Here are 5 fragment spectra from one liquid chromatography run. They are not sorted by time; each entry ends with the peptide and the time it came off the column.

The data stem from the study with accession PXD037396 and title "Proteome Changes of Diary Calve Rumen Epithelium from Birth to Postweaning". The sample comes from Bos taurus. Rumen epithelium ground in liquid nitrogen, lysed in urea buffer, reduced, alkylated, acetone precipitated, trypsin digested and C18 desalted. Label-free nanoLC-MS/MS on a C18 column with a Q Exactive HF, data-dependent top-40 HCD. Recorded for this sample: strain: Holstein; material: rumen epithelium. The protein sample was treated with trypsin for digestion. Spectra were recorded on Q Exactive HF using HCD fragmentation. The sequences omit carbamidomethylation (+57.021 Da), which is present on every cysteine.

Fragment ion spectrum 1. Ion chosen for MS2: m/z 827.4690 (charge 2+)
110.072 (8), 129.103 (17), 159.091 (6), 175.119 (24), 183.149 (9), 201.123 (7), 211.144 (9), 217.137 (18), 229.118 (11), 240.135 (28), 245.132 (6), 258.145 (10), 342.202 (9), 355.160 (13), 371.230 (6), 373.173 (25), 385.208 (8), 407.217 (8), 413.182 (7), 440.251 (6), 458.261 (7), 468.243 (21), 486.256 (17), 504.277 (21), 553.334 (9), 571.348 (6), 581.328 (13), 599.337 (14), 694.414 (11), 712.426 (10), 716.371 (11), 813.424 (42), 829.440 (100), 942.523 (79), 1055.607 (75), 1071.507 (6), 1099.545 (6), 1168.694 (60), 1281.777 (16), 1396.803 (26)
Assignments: y(1) at 175.119 | y(4) at 504.277 | y(7) at 829.440 | y(8) at 942.523 | y(9) at 1055.607 | y(10) at 1168.694 | y(11) at 1281.777 | y(12) at 1396.803 | b(2) at 258.145 | b(3) at 373.173 | b(4) at 486.256 | b(5) at 599.337 | b(6) at 712.426 | b(2)-H2O at 240.135 | b(3)-H2O at 355.160 | b(4)-H2O at 468.243 | b(5)-H2O at 581.328 | b(6)-H2O at 694.414 | a(4) at 458.261 | a(5) at 571.348 | internal LP-CO at 183.149 | internal DI-CO at 201.123 | internal LP at 211.144 | internal DI at 229.118 | internal DIL at 342.202
First choice: EKDILILPLDLTDR
Reliability: 0.90
Probably co-isolated: MIQWKPWEPLVEEPPASQWK/3 at m/z 827.09, with b(2) at 245.132 | y(6) at 716.371 | y(7) at 813.424 | y(9) at 1071.507 | b(8) at 1099.545
tR = 53.4 min

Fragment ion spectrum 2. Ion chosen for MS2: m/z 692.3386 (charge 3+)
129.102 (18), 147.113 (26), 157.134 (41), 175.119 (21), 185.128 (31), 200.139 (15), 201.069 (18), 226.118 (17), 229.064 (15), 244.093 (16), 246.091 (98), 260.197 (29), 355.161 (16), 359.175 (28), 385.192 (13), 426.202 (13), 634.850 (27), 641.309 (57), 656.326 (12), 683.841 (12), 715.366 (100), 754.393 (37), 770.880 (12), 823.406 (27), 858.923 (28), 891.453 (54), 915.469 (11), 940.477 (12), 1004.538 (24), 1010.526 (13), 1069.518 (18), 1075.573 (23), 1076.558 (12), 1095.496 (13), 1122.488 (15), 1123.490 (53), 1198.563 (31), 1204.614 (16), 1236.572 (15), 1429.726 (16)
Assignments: y(1) at 175.119 | y(6) at 641.309 | y(7) at 754.393 | y(8) at 891.453 | y(9) at 1004.538 | y(10) at 1075.573 | y(11) at 1204.614 | y(13) at 1429.726 | y(13)^2 at 715.366 | y(15)^2 at 823.406 | y(16)^2 at 858.923 | y(17)^2 at 915.469 | b(2) at 246.091 | b(3) at 359.175 | y(14)-H2O^2 at 770.880 | b(2)-NH3 at 229.064 | internal LA-CO at 157.134 | internal LA at 185.128 | internal PQ at 226.118 | internal EPQ at 355.161
First choice: MNLASEPQEALHIGSAHNR
Reliability: 0.99
tR = 30.7 min

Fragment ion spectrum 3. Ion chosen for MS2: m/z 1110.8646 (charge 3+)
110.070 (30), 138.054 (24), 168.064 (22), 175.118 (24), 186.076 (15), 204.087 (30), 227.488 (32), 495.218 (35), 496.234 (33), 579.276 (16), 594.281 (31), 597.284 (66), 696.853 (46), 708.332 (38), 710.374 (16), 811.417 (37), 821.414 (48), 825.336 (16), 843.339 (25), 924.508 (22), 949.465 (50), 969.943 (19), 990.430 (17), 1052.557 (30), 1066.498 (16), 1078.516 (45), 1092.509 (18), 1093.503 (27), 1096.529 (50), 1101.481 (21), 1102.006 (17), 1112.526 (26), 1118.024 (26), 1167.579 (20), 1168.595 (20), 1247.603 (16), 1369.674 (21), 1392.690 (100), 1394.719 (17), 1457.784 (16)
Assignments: y(4) at 496.234 | y(5) at 597.284 | y(6) at 710.374 | y(7) at 811.417 | y(8) at 924.508 | y(9) at 1052.557 | y(10) at 1167.579 | y(12) at 1392.690 | y(12)^2 at 696.853 | y(20)^2 at 1118.024 | b(4) at 495.218 | b(5) at 594.281 | b(6) at 708.332 | b(7) at 821.414 | b(8) at 949.465 | b(9) at 1096.529 | b(17)^2 at 969.943 | y(5)-H2O at 579.276 | b(9)-H2O at 1078.516 | immonium H at 110.070
First choice: LEHDVNIQFPDKDDGSQPQDQITITGYEK
Reliability: 0.99
tR = 40.0 min

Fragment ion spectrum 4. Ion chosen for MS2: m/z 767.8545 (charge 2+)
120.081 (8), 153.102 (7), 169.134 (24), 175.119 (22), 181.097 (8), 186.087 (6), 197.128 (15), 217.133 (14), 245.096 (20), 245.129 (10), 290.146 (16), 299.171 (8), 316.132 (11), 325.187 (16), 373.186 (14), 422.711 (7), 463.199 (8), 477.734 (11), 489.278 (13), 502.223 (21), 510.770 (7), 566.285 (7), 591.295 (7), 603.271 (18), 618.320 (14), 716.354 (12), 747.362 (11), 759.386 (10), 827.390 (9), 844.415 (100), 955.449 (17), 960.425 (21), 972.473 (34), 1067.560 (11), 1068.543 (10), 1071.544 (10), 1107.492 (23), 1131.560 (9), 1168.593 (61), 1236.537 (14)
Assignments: y(1) at 175.119 | y(2) at 290.146 | y(4) at 502.223 | y(5) at 603.271 | y(6) at 716.354 | y(8) at 960.425 | y(9) at 1107.492 | y(10) at 1236.537 | b(3) at 299.171 | y(7)-H2O at 827.390 | b(2)-H2O at 153.102 | immonium F at 120.081
First choice: LGQEFDEITPDDR
Reliability: 0.99
tR = 33.5 min

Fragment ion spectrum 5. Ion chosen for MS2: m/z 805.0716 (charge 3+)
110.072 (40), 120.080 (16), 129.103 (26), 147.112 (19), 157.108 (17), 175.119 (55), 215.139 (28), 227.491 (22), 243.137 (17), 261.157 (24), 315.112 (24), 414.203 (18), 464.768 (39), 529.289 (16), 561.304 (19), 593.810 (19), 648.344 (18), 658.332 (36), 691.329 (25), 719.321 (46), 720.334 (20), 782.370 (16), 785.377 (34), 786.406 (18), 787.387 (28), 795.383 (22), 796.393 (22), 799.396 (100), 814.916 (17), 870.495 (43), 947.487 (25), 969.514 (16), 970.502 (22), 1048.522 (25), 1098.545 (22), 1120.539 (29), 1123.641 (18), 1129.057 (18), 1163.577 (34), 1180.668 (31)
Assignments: y(1) at 175.119 | y(7)^2 at 464.768 | y(8)^2 at 529.289 | y(9)^2 at 593.810 | y(10)^2 at 658.332 | y(13)^2 at 814.916 | y(18)^2 at 1129.057 | b(3) at 414.203 | b(6) at 785.377 | b(8) at 969.514 | b(9) at 1098.545 | y(1)-H2O at 157.108 | y(18)-NH3^2 at 1120.539 | p-NH3^3 at 799.396
First choice: RQELEELAEEEELREQQVR
Reliability: 0.99
tR = 35.9 min